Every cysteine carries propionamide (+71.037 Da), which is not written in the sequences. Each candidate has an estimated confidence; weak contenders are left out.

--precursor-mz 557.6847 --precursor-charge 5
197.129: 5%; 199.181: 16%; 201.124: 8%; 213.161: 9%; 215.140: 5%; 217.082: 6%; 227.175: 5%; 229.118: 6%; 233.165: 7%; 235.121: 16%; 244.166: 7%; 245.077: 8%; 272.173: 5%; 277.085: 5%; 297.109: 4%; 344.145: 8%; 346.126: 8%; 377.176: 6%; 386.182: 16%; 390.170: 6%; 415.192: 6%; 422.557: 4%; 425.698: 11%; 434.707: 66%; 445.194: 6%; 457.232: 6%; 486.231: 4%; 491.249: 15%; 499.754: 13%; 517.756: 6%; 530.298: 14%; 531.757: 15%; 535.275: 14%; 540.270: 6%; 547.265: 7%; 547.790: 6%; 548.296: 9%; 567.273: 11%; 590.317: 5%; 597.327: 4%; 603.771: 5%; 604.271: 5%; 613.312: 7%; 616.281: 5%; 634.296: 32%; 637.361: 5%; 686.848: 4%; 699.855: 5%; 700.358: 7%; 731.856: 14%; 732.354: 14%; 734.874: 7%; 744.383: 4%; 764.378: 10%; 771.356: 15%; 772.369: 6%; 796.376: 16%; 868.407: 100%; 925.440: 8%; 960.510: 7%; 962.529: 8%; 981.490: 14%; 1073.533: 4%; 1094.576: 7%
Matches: {"M[Oxidation]EIVDHALHALTDEVIIPHSGWER": "firm"}
Modified residues: oxidation on M1
Formula: C123H190N34O38S
Mass error: +6.1 ppm
Intensity explained: 74%
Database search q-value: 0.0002
Source protein: Catenin delta-1 (CTNND1, O60716)
Residues: 487-510
Ion assignments: 868.407 [y7] | 434.707 [y7(2+)] | 634.296 [y5] | 199.181 [int II-CO] | 235.121 [int PH] | 796.376 [b14(2+)] | 386.182 [y6(2+)] | 771.356 [y6] | 531.757 [b9(2+)] | 491.249 [y8(2+)] | 981.490 [y8] | 732.354 [b13(2+) isotope] | 731.856 [b13(2+)] | 567.273 [b10(2+)] | 425.698 [y7-H2O(2+)] | 213.161 [int IV] | 201.124 [int EV-CO] | 344.145 [int DEV] | 245.077 [int DE] | 925.440 [b8] | 346.126 [int TDE] | 1094.576 [y9] | 547.265 [y4] | 390.170 [b3] | 377.176 [y6-H2O(2+)] | 217.082 [int TD] | 547.790 [y9(2+)] | 229.118 [int EV] | 457.232 [int EIVD] | 540.270 [b5-CH4SO] | 445.194 [int TDEV] | 215.140 [int LT] | 604.271 [b5] | 277.085 [b2] | 197.129 [int LT-H2O] | 227.175 [int II] | 616.281 [y5-H2O] | 597.327 [y10(2+)]

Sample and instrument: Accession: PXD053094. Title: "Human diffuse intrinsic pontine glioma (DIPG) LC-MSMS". Species sampled: Homo sapiens. Sample details: material: anti-Flag immunoprecipitate from whole-cell lysate; extract: Flag affinity pull-down, SDS-PAGE gel bands. The protein sample was treated with trypsin for digestion. The peptide ions were fragmented by HCD; the mass spectrometer was Q Exactive HF.